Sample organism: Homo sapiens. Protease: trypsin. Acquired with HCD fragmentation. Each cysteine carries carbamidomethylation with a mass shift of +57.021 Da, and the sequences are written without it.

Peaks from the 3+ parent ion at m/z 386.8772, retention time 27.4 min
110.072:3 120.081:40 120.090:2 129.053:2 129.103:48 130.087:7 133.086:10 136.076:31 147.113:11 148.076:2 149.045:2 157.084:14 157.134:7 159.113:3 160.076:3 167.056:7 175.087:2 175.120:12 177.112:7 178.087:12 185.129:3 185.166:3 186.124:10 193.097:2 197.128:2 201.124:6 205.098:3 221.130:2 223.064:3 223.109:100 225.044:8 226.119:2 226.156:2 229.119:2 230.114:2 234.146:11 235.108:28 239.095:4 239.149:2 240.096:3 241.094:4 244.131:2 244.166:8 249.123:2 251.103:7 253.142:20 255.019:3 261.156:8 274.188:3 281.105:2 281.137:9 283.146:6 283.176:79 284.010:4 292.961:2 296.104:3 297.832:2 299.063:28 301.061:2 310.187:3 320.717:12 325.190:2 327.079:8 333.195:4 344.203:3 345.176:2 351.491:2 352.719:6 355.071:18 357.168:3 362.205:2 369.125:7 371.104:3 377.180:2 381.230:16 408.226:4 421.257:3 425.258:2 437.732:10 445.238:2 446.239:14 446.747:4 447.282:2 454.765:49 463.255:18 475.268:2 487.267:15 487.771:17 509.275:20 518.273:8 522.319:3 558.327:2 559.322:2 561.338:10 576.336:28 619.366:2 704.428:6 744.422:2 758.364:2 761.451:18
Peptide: SYFGKLTQSK (0.99)
Modified residues: none
Elemental formula: C53H83N13O16
Monoisotopic mass: 1157.6081 Da
Bonds covered: 8 of 9
Source protein: Insulin receptor substrate 4 (IRS4, O14654)
Residues: 614-623
Species: Homo sapiens
Neutral mass: 1157.610 Da
Order not fixed by the main ion series: S1-Y2
Annotated peaks: imm F = 120.081, y1-18 = 129.103, y1-17 = 130.087, imm Y = 136.076, y1 = 147.113, a2 = 223.109, y2 = 234.146, b2 = 251.103, b5-18^2 = 283.146, int(FGK) = 333.195, y6-17^2 = 344.203, y3-17 = 345.176, y6^2 = 352.719, y3 = 362.205, y7^2 = 381.230, y4-18 = 445.238, y8^2 = 454.765, y4 = 463.255, y5-18 = 558.327, y5 = 576.336, y6 = 704.428, y7-17 = 744.422, y7 = 761.451